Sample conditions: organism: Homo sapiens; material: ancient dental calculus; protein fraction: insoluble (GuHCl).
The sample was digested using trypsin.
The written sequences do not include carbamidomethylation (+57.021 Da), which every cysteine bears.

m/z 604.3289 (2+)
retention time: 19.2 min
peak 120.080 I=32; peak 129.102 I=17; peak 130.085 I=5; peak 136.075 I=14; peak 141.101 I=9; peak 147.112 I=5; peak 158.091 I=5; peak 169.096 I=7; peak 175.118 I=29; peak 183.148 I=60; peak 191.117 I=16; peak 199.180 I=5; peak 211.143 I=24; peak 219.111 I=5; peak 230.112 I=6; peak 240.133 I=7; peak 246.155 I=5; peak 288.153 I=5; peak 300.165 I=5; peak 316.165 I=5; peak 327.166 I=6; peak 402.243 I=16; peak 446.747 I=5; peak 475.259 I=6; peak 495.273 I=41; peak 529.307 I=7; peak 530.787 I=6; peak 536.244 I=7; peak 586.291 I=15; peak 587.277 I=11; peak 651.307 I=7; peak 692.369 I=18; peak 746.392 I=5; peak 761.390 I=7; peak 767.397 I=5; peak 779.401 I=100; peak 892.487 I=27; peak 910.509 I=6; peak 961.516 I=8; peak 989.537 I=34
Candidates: {"FAPISYERPK": "near certain"}
Monoisotopic mass: 1206.6397 Da
Precursor mass error: +2.9 ppm
Share of listed intensity explained: 75%
Backbone bonds with an ion: 7 of 9
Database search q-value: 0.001
Measured neutral mass: 1206.643 Da
Residues the ladder does not order: E7-P9
Fragment assignments: 779.401 y6; 183.148 internal PI-28; 495.273 y8^2; 989.537 y8; 120.080 immonium F; 892.487 y7; 211.143 internal PI; 692.369 y5; 129.102 y1-18; 191.117 a2; 136.075 immonium Y; 141.101 internal AP-28; 529.307 y4; 169.096 internal AP; 536.244 internal SYER; 761.390 y6-18; 530.787 y9^2; 147.112 y1; 316.165 b3; 219.111 b2; 446.747 y7^2; 130.085 y1-17